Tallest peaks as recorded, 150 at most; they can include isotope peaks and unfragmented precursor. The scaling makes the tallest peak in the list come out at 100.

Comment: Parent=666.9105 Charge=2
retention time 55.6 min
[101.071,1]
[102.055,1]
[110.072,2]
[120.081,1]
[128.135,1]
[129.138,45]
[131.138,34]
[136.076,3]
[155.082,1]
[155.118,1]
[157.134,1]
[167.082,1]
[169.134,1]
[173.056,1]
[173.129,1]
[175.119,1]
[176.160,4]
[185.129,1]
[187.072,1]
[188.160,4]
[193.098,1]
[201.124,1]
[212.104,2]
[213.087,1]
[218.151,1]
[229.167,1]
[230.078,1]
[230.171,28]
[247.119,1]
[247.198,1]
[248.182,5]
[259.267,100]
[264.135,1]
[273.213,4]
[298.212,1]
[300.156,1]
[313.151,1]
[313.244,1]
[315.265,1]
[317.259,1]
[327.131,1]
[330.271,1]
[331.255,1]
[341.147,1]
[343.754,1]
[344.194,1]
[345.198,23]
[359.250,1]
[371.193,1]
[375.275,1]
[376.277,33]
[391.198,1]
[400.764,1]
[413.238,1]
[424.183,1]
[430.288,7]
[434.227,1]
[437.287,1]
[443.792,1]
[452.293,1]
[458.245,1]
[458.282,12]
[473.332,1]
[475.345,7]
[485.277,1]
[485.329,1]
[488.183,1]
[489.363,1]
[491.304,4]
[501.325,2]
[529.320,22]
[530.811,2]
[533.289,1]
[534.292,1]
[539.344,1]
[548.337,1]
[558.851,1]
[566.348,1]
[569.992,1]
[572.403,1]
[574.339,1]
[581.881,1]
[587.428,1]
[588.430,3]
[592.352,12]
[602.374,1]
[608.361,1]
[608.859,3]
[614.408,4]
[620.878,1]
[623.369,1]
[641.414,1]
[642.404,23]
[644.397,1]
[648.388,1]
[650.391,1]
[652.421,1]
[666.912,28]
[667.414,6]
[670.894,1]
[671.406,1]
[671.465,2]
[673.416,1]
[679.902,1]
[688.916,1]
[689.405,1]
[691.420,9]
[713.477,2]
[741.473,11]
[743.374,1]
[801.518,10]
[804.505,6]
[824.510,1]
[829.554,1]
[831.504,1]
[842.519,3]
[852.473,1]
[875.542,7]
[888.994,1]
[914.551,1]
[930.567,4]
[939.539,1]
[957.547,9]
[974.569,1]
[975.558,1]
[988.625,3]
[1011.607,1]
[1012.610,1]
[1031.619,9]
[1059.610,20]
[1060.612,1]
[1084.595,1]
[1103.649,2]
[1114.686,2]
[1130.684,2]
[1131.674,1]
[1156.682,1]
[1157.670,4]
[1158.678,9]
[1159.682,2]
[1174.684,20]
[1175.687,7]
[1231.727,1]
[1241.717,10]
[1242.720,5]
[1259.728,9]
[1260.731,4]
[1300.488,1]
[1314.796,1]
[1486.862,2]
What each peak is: 376.28 -> y1 +K(+229.16), 491.30 -> y2 +D, 592.35 -> y3 +T, 691.42 -> y4 +V, 804.51 -> y5 +L, 875.54 -> y6 +A, 988.63 -> y7 +I, 345.20 -> b1 +(+229.16)-D, 458.28 -> b2 +I, 529.32 -> b3 +A, 642.40 -> b4 +L, 741.47 -> b5 +V, 842.52 -> b6 +T, 957.55 -> b7 +D, 359.25 -> y1-NH3, 574.34 -> y3-H2O, 673.42 -> y4-H2O, 824.51 -> b6-H2O, 939.54 -> b7-H2O, 430.29 -> a2, 501.33 -> a3, 614.41 -> a4, 713.48 -> a5, 666.91 -> precursor++, 298.21 -> int IAL, 230.17 -> whole tag, 128.14 -> reporter, 129.14 -> reporter, 131.14 -> reporter, 667.41 -> precursor++ iso1
Candidates:
1) (+229.16)-DIALVTDK(+229.16) (confident, 99%)
Modifications: a TMT 6/10/11-plex tag on the N-terminus and a TMT 6/10/11-plex tag on K8 | Monoisotopic mass: 1331.8066 Da | Bonds covered: 7 of 7 | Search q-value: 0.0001 | Source protein: Phenylalanine--tRNA ligase beta subunit (pheT, P17922) | Position in protein: 718-725 | Protein's organism: Bacillus subtilis | Order not fixed by the main ion series: none

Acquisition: In terms of species, the sample is from Bacillus subtilis PY79. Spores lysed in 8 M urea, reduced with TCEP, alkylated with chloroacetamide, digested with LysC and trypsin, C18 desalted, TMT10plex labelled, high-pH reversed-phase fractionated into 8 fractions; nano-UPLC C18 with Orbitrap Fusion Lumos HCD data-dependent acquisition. The sample: strain: PY79; material: mature spores; extract: high pH reversed-phase peptide fraction; fraction: 4. Protein digestion was performed with trypsin.